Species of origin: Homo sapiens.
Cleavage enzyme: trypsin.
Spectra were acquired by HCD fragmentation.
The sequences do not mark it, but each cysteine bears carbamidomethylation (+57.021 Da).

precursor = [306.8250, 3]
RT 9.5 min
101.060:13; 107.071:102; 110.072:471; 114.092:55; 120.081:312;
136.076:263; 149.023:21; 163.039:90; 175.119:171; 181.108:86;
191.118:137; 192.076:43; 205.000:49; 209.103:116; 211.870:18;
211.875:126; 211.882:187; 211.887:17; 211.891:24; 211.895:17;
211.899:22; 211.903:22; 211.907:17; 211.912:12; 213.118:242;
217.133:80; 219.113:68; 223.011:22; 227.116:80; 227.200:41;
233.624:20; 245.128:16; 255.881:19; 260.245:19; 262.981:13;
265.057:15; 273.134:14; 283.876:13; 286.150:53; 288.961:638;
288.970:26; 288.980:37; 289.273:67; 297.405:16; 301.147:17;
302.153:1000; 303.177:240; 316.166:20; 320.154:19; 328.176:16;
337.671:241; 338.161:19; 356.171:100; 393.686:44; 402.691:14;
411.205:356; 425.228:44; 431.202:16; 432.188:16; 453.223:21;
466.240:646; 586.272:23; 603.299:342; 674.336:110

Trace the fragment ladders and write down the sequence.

Precursor record: m/z 306.8250 | charge 3+ | neutral mass 917.453 Da.

y ions in order from the C-terminus, measured from water plus a proton (19.018):
y1 175.119: +156.101 = R
y2 303.177: +128.058 = Q
y3 466.240: +163.063 = Y
y4 603.299: +137.059 = H
y5 674.336: +71.037 = A
MH+ - last y ion: 244.12 = a gap that could be F + P, or L/I + M

b series | from N-terminus | start H+ (1.007):
b2 245.128: +244.121 = a gap that could be F + P, or L/I + M
b3 316.166: +71.038 = A
b4 453.223: +137.057 = H
Difference between MH+ less water and the last b ion: 447.23 = an unread stretch

What the steps support is <244.121>AHYQR; they leave the rest open.

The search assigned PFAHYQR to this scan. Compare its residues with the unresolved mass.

244.121 = PF (calculated 244.121)
The peptide's calculated mass is 917.451 Da.

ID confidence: 99%
Annotation: 302.153 y4++, 466.240 y3, 110.072 H immonium, 411.205 y6++, 603.299 y4, 120.081 F immonium, 136.076 Y immonium, 337.671 y5++, 303.177 y2, 175.119 y1, 191.118 FA-CO internal, 209.103 AH internal, 674.336 y5, 356.171 FAH internal, 181.108 AH-CO internal, 217.133 a2, 227.116 b4++, 219.113 FA internal, 286.150 y2-NH3, 425.228 a4, 586.272 y4-NH3, 453.223 b4, 233.624 y3++, 316.166 b3, 301.147 p-NH3+++, 245.128 b2, 402.691 y6-NH3++